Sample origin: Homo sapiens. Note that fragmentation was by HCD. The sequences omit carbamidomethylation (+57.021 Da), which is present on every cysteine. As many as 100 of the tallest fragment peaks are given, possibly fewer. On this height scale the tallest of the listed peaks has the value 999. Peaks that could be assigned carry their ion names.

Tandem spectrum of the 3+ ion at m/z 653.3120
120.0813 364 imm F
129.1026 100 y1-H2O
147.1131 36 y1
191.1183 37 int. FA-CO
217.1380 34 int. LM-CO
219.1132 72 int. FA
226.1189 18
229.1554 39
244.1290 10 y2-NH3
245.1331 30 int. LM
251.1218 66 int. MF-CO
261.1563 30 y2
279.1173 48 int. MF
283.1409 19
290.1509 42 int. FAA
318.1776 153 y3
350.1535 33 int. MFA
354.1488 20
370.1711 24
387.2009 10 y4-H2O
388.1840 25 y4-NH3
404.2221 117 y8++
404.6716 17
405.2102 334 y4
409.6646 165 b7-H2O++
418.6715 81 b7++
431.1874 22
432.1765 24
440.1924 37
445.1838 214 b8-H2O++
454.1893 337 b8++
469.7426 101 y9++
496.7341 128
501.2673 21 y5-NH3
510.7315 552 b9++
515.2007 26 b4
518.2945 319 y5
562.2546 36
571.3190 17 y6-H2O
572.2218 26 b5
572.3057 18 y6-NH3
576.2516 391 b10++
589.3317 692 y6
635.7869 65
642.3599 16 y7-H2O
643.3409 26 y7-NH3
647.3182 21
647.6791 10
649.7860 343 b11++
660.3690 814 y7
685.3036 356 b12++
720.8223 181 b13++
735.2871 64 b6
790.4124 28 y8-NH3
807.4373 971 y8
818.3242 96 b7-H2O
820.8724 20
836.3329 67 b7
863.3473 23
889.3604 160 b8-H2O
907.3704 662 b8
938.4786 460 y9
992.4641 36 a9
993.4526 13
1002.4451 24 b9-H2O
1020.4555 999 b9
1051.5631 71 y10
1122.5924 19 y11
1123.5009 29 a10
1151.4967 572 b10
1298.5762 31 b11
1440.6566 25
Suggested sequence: (-17.03)-QHEHGYTALMFAALSGNK
ID confidence: very high
Order taken from the database: Q1-H4